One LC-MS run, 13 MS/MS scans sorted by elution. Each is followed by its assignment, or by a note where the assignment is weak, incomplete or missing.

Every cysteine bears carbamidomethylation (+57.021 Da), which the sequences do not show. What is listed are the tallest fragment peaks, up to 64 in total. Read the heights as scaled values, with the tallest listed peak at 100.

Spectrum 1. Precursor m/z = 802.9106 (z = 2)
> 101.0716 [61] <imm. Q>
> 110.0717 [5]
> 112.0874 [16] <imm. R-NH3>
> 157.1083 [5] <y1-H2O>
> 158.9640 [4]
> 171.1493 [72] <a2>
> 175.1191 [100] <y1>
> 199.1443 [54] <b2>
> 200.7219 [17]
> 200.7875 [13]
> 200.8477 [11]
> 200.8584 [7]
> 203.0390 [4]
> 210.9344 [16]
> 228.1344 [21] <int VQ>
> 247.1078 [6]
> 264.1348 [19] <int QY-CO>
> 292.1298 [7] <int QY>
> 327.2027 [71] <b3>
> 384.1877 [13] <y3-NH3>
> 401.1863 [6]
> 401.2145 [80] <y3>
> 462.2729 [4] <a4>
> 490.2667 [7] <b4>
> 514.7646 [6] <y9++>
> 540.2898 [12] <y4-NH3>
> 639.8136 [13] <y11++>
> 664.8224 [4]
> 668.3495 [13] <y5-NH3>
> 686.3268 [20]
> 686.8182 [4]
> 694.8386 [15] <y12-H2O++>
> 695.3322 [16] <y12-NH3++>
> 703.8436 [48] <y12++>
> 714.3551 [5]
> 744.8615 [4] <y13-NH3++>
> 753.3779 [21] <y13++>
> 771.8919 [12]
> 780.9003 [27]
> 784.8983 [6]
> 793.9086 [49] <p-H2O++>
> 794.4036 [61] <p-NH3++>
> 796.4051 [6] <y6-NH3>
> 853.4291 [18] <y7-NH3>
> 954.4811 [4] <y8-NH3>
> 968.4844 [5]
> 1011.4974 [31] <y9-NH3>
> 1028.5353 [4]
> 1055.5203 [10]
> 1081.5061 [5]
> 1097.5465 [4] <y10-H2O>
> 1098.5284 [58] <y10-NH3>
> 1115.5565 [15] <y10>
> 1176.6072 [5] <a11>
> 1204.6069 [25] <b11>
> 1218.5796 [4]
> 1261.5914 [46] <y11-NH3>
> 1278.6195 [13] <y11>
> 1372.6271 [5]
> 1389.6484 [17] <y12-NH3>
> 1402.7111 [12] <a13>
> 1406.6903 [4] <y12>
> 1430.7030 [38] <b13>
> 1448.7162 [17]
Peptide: VVQYSGTGQQRPER
Match confidence: very high
Alternative assignments: n/a
Modified residues: none | Calculated monoisotopic mass: 1603.8067 Da | Cleavages seen: 7 of 13

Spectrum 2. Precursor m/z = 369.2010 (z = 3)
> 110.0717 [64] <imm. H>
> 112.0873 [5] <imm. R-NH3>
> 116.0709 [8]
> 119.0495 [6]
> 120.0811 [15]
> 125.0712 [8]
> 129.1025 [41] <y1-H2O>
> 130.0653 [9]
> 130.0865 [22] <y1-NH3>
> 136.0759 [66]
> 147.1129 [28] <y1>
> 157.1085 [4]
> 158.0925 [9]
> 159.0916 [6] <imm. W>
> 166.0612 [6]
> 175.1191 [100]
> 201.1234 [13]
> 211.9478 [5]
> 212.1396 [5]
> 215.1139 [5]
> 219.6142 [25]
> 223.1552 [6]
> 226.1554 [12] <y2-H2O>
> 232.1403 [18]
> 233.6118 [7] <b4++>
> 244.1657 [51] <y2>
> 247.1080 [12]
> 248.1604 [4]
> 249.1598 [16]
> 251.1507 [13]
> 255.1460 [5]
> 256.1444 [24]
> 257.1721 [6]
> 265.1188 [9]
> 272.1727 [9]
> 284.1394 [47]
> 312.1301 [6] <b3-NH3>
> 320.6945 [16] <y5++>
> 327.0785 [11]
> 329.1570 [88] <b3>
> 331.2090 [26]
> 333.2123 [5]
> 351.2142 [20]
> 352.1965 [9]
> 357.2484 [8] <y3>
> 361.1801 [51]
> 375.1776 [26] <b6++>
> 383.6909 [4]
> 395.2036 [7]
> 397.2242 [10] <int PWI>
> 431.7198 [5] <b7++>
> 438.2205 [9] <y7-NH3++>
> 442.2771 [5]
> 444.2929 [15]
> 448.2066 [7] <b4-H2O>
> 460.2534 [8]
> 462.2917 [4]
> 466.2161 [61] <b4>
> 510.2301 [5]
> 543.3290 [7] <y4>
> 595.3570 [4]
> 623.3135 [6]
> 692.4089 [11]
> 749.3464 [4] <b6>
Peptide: RGDHPWIPK
Match confidence: very high
Alternative assignments: n/a
Modified residues: none | Calculated monoisotopic mass: 1104.5829 Da | Cleavages seen: 6 of 8

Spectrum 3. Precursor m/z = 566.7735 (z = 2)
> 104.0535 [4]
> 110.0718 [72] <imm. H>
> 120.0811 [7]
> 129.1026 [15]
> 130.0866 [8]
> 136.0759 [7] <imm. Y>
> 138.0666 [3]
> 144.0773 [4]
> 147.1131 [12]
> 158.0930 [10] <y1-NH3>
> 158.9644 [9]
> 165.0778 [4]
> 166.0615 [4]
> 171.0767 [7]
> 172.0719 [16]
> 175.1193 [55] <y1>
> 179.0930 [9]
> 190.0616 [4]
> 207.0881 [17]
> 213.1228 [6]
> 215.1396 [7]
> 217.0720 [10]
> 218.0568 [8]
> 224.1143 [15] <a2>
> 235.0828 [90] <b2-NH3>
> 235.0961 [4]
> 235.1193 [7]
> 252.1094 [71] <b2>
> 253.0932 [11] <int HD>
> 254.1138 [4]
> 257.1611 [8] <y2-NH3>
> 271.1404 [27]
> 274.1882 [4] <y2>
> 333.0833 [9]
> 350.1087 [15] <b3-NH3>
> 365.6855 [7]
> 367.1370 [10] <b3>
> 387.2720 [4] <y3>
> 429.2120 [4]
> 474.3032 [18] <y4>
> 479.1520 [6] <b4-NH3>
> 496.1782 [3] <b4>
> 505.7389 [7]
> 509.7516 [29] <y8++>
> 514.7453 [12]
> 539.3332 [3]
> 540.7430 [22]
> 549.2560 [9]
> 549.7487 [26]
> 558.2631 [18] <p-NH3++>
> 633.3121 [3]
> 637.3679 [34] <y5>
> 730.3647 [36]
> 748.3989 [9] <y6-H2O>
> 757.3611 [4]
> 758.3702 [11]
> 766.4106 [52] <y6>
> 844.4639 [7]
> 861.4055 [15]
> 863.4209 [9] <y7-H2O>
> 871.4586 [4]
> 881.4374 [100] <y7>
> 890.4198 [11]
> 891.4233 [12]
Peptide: NHDEYSLVR
Match confidence: very high
Alternative assignments: n/a
Modified residues: none | Calculated monoisotopic mass: 1131.5309 Da | Cleavages seen: 8 of 8

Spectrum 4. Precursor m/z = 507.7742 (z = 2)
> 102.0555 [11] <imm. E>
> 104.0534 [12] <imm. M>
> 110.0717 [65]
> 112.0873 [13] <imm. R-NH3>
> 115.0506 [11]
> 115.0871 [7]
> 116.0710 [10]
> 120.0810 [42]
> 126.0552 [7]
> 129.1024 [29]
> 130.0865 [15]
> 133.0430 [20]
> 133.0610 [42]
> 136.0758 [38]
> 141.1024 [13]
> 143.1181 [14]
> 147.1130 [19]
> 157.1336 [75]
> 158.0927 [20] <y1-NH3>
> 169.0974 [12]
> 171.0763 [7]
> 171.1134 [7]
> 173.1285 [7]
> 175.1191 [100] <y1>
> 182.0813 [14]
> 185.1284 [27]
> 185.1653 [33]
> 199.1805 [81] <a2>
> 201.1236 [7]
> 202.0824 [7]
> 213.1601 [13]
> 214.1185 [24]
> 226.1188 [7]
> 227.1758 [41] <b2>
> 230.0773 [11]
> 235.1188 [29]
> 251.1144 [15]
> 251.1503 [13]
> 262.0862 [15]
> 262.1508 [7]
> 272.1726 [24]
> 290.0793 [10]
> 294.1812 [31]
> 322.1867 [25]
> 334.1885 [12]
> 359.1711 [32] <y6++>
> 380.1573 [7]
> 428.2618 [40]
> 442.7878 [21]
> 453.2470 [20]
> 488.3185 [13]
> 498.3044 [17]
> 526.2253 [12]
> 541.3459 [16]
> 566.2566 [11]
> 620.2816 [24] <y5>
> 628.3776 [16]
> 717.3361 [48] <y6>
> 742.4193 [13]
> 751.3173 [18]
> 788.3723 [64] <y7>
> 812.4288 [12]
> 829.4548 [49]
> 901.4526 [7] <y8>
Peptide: IIAPANMER
Match confidence: very high
Alternative assignments: n/a
Modified residues: none | Calculated monoisotopic mass: 1013.5328 Da | Cleavages seen: 5 of 8

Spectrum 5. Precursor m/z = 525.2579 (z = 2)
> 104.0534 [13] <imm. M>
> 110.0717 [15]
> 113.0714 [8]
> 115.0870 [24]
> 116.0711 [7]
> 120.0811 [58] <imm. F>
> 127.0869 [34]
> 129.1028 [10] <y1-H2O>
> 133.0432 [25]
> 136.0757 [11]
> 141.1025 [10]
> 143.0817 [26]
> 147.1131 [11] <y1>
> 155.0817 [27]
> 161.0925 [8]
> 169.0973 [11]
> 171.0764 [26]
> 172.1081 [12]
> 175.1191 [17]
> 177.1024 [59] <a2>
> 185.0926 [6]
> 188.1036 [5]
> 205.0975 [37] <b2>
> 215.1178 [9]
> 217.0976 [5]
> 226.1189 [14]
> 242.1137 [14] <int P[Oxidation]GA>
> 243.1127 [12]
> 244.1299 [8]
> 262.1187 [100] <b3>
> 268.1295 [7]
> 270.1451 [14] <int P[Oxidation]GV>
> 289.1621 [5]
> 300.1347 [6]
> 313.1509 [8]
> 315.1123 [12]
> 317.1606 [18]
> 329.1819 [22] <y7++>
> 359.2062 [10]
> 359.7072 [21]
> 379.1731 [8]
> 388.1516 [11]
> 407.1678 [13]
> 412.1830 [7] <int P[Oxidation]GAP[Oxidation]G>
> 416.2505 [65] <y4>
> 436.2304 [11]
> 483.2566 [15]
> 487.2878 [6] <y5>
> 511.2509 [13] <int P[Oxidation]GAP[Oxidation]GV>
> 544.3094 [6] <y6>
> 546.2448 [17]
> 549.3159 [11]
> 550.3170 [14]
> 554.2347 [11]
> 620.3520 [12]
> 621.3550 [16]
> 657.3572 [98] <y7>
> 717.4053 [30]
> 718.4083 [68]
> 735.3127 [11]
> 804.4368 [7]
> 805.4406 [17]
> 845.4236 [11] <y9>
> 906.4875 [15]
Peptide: GFGMP[Oxidation]GAP[Oxidation]GVK
Match confidence: moderate
Alternative assignments: n/a

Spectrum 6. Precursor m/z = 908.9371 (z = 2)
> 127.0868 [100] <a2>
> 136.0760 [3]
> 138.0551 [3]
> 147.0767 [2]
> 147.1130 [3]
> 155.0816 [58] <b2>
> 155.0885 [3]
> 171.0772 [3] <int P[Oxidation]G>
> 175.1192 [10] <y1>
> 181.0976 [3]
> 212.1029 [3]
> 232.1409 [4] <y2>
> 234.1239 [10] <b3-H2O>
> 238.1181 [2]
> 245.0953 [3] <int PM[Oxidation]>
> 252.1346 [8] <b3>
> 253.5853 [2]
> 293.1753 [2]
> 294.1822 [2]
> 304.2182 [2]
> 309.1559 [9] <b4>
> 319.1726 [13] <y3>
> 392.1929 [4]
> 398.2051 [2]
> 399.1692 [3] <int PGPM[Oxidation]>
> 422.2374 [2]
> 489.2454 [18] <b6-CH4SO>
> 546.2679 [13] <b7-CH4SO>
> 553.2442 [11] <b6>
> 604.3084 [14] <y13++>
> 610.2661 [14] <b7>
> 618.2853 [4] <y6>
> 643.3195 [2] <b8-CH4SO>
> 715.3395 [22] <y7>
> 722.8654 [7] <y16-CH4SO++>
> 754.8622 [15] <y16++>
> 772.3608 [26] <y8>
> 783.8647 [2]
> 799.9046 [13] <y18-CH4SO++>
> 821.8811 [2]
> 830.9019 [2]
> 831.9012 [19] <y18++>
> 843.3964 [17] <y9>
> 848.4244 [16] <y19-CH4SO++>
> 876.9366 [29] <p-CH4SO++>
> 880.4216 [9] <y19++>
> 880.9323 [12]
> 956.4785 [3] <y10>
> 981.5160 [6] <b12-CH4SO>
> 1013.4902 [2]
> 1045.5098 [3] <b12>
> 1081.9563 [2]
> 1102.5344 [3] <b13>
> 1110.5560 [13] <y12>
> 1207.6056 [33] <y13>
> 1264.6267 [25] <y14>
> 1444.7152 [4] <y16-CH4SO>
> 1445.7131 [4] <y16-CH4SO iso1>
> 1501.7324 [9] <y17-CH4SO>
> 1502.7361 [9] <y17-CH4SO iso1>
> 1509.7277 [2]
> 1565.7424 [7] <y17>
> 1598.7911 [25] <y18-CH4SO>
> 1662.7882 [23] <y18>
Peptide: GPPGPM[Oxidation]GPPGLAGPP[Oxidation]GESGR
Match confidence: low
Alternative assignments: GPPGP[Oxidation]MGPPGLAGPP[Oxidation]GESGR (very low)

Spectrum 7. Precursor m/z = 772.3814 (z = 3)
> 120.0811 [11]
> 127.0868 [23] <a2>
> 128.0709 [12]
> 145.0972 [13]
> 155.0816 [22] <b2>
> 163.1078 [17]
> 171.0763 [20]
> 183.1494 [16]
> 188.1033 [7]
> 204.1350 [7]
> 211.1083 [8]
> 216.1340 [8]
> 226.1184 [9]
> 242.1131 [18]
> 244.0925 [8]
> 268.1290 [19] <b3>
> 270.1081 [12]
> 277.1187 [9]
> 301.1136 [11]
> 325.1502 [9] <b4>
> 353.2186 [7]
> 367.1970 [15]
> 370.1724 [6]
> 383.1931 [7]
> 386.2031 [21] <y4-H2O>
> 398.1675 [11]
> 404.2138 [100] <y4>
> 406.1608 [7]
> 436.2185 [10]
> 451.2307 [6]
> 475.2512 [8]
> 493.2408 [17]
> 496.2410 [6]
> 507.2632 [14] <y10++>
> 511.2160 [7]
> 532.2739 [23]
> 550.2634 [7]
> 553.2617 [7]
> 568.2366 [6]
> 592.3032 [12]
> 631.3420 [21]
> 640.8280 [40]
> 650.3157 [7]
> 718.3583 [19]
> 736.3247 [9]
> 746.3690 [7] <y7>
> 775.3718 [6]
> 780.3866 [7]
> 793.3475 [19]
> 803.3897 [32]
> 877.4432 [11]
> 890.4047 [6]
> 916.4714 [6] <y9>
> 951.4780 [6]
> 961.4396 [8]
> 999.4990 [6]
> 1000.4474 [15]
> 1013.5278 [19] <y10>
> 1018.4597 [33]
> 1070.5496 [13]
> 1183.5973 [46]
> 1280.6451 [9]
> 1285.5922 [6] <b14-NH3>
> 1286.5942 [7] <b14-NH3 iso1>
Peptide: GPP[Oxidation]GP[Oxidation]P[Oxidation]GPP[Oxidation]GEQGLPGLEGREGAK
Match confidence: very low
Alternative assignments: GPP[Oxidation]GPP[Oxidation]GP[Oxidation]P[Oxidation]GEQGLPGLEGREGAK (very low)

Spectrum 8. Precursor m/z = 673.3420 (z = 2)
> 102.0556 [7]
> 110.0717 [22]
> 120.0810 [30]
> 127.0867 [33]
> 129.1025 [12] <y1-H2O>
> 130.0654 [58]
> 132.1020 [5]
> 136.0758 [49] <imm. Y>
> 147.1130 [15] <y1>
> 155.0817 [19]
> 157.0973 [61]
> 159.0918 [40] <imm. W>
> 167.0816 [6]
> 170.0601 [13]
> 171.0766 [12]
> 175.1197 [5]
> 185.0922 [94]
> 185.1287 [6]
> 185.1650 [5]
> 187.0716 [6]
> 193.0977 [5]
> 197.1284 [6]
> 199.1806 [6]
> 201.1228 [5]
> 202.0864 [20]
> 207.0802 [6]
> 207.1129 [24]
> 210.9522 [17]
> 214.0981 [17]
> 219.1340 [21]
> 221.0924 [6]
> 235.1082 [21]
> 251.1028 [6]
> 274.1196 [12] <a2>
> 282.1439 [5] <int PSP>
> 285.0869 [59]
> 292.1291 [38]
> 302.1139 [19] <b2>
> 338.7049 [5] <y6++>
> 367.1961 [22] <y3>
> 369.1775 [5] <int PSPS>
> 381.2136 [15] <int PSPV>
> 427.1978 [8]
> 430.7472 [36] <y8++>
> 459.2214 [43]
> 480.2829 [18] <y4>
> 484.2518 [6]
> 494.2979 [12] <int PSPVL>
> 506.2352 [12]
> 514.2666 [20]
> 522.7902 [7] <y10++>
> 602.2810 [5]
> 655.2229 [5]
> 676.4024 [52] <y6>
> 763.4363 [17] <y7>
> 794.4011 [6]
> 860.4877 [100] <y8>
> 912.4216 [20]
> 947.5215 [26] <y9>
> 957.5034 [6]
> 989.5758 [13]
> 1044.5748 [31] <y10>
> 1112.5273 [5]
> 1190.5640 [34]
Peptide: WDPSPSPVLGYK
Match confidence: very high
Alternative assignments: n/a
Modified residues: none | Calculated monoisotopic mass: 1344.6714 Da | Cleavages seen: 8 of 11

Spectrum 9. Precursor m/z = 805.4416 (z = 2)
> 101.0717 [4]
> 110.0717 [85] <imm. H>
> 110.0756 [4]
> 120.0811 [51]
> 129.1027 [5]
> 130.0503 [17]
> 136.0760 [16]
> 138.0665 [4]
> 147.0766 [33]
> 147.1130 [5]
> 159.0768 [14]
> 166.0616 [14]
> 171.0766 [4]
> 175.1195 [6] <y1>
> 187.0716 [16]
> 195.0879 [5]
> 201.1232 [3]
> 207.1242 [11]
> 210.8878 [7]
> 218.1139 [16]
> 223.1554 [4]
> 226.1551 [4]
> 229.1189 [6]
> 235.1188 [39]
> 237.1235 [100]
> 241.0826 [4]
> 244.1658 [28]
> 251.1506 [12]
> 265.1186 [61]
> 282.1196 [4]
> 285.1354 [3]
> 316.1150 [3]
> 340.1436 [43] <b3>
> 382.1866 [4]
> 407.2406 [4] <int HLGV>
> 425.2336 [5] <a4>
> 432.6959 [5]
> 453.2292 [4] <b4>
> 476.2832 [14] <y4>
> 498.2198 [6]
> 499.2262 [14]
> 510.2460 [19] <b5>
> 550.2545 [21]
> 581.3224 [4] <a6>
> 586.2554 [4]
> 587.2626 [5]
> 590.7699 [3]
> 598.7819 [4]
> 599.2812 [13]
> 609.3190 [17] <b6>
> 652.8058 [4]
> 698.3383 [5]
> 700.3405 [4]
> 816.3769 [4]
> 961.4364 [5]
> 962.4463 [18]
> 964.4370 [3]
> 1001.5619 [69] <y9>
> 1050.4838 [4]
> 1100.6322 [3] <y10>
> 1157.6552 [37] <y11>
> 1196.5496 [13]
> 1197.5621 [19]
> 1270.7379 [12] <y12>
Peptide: MAHLGVPIVTDSTLR
Match confidence: high
Alternative assignments: n/a
Modified residues: none | Calculated monoisotopic mass: 1608.8658 Da | Cleavages seen: 6 of 14

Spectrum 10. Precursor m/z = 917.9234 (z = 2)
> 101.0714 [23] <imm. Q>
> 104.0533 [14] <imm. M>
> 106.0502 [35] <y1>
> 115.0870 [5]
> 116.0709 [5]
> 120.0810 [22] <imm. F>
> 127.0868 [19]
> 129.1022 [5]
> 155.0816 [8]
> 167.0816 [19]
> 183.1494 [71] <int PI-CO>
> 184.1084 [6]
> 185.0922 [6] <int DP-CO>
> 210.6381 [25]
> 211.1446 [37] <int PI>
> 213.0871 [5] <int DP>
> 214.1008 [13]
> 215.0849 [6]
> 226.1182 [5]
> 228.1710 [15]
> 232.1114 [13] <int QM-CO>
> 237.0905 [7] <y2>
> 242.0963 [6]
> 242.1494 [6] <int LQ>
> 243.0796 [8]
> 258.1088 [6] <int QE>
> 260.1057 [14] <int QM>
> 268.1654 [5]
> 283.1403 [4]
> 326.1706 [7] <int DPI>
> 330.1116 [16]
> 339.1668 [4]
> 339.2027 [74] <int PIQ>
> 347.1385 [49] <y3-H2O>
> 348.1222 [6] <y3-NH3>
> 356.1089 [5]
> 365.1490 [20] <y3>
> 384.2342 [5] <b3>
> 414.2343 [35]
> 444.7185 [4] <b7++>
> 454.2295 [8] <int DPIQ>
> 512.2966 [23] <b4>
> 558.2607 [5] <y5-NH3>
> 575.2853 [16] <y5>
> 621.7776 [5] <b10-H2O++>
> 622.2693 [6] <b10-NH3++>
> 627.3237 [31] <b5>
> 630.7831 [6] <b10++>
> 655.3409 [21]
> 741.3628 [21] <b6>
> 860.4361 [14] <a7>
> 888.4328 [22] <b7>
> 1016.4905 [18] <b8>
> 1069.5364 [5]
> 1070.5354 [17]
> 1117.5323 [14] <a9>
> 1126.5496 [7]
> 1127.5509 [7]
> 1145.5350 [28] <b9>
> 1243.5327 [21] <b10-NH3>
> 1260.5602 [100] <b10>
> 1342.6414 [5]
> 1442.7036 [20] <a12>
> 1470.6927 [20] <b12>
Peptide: RNLQDNFQEDPIQMS
Match confidence: very high
Alternative assignments: n/a
Modified residues: none | Calculated monoisotopic mass: 1833.8316 Da | Cleavages seen: 11 of 14

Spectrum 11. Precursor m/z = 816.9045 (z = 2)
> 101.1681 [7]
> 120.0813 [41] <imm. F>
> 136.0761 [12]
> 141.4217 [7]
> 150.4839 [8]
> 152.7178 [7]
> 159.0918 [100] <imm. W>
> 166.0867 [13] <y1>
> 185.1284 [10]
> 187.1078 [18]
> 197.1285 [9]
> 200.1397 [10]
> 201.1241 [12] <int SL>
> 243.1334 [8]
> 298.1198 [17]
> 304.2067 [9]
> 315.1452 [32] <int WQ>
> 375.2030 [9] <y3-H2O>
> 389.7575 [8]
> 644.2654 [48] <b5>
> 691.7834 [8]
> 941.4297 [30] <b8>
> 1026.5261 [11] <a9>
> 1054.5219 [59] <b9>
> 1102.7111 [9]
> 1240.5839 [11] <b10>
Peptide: NREEDPSLLWQVF
Match confidence: high
Alternative assignments: n/a
Modified residues: none | Calculated monoisotopic mass: 1631.7944 Da | Cleavages seen: 5 of 12

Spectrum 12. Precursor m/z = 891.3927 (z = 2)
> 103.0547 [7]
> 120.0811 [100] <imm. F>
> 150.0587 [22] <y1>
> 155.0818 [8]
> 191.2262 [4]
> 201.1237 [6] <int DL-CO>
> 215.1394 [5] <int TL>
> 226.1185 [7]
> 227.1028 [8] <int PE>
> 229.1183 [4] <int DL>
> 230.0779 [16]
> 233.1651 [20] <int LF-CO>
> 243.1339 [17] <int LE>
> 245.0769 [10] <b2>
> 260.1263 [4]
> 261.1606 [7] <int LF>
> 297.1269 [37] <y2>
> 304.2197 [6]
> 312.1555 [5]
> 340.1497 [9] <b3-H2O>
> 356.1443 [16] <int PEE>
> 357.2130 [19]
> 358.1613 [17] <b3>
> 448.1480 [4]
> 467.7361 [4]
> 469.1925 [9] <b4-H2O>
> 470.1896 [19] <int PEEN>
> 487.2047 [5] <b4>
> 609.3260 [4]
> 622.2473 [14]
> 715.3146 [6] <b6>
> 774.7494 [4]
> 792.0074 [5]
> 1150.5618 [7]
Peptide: EDLELDPEENSTLFM
Match confidence: high
Alternative assignments: n/a
Modified residues: none | Calculated monoisotopic mass: 1780.7713 Da | Cleavages seen: 6 of 14

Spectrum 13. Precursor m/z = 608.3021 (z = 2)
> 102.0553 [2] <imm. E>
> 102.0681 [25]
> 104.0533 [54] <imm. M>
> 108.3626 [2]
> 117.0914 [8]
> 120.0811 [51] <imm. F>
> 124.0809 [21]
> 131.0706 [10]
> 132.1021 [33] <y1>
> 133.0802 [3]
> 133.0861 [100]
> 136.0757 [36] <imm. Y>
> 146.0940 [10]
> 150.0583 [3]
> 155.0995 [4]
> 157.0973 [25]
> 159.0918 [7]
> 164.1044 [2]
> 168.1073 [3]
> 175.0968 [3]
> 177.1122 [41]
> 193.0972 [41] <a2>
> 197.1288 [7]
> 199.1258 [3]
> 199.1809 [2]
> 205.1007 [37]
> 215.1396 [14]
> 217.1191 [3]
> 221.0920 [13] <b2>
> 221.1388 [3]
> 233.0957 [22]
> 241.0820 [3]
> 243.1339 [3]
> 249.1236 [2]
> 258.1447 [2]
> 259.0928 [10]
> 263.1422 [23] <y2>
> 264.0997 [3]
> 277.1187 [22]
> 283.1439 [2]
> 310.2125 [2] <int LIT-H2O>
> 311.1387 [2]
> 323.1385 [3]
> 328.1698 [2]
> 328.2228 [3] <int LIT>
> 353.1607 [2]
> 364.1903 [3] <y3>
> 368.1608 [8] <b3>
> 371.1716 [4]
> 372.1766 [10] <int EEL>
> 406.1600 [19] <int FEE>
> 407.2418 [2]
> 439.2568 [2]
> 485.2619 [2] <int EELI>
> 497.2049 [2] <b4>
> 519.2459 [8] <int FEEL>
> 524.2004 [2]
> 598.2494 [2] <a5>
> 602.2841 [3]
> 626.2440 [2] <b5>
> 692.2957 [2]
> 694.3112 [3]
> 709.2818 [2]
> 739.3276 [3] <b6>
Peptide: GYFEELITML
Match confidence: high
Alternative assignments: n/a
Modified residues: none | Calculated monoisotopic mass: 1214.5893 Da | Cleavages seen: 8 of 9

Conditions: Species: Homo sapiens. Digestion of the proteins employed trypsin. Instrument: Q Exactive HF; fragmentation: HCD.